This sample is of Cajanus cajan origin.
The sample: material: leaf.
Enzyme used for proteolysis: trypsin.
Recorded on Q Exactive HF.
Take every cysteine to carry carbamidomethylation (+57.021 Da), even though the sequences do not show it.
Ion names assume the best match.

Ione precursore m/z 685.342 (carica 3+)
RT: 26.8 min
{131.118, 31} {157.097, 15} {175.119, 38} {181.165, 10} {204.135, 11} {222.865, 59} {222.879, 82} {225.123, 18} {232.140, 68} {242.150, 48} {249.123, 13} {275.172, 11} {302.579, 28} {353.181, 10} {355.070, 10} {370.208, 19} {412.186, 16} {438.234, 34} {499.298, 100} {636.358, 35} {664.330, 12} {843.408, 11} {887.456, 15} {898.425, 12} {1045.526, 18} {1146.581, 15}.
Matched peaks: y1 175.12, b2-NH3 225.12, b2 242.15, b3-NH3 353.18, b3 370.21, y4 499.30, y5 636.36, y7 887.46, y15-NH3++ 898.43, y9 1045.53, y10 1146.58
Possible sequences:
- LQQLQCHTSAHNHPLNR (prob. 99%)
Mods: only the fixed ones
Calculated monoisotopic mass: 2053.0024 Da
Bonds covered: 8 of 16
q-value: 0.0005
Protein match: Insulin-degrading enzyme (KK1_033970, A0A151RPQ3)
Precursor neutral mass: 2053.004 Da